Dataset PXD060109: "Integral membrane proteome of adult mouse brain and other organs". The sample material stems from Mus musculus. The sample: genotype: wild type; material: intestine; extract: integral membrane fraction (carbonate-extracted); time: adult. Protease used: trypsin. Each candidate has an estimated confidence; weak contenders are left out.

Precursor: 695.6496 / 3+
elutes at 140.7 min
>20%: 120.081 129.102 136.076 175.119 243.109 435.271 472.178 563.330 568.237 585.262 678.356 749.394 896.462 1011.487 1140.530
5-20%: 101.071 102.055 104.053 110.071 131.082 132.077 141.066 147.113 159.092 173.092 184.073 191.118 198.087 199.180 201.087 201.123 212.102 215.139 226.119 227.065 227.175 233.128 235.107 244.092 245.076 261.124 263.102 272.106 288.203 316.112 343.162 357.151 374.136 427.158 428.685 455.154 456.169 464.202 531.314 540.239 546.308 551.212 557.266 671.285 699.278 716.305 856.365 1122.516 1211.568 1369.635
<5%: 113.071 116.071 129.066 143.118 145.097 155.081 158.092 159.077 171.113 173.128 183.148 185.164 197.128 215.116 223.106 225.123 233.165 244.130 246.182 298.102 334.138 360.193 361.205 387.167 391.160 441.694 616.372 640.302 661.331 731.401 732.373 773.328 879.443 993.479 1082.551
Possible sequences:
* (cam)-GQNDLMGTAEDFADQFLR [0.70]
Ions assigned: imm(Q) at 101.071, imm(E) at 102.055, imm(M) at 104.053, imm(F) at 120.081, internal GT-CO at 131.082, internal GT-H2O at 141.066, internal TA-CO at 145.097, internal TA-H2O at 155.081, y1-NH3 at 158.092, internal GT at 159.077, internal TA at 173.092, y1 at 175.119, internal AE at 201.087, a2 at 215.116, internal ED-H2O at 227.065, internal DF-CO at 235.107, b2 at 243.109, internal DQ at 244.092, internal ED at 245.076, internal DF at 263.102, y2 at 288.203, internal AED-H2O at 298.102, internal AED at 316.112, internal DFA at 334.138, internal NDL at 343.162, b3 at 357.151, internal DQF at 391.160, y3 at 435.271, b4-NH3 at 455.154, b4 at 472.178, y4-NH3 at 546.308, a5 at 557.266, y4 at 563.330, b5-NH3 at 568.237, b5 at 585.262, y5-NH3 at 661.331, y5 at 678.356, b6-NH3 at 699.278, b6 at 716.305, y6-NH3 at 732.373, y6 at 749.394, b7 at 773.328, b8-H2O at 856.365, y7-NH3 at 879.443, y7 at 896.462, y8-H2O at 993.479, y8 at 1011.487, y9-H2O at 1122.516, y9 at 1140.530, y10 at 1211.568, y12 at 1369.635